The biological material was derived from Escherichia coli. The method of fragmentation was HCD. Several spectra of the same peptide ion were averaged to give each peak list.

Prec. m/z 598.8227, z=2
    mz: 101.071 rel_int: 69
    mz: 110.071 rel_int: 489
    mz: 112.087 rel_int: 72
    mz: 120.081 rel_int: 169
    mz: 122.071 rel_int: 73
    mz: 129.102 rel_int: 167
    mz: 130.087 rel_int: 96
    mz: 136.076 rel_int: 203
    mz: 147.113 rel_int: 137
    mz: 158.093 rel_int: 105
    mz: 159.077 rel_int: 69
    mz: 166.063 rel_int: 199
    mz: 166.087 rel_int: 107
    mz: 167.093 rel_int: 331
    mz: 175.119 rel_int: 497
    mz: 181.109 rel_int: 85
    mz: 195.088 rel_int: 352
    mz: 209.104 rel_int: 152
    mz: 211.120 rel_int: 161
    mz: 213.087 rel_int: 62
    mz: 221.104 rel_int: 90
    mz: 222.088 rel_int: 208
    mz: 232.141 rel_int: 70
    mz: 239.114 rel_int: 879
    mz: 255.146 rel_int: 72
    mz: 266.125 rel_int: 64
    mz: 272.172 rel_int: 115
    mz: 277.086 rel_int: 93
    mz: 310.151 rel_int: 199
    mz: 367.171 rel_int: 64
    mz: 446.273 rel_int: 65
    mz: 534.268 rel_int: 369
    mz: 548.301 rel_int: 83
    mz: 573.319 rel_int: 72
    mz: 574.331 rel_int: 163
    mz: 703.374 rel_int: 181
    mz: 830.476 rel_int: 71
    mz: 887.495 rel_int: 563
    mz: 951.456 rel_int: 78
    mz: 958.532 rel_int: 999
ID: THAGI[Methyl]EQAISR
Confidence: firm
Modifications: methylation on I5; Monoisotopic mass: 1195.6309 Da; Matched intensity: 62%; Backbone bonds with an ion: 8 of 10; Protein: Isocitrate lyase (aceA, P0A9G6)
Assignments: {"101.071": "imm. Q", "110.071": "imm. H", "112.087": "imm. R-NH3", "158.093": "y1-NH3", "175.119": "y1", "181.109": "int. HA-CO", "209.104": "int. HA", "211.120": "a2", "221.104": "b2-H2O", "239.114": "b2", "266.125": "int. HAG", "310.151": "b3", "367.171": "b4", "446.273": "y4", "548.301": "y10++", "574.331": "y5", "703.374": "y6", "830.476": "y7", "887.495": "y8", "958.532": "y9"}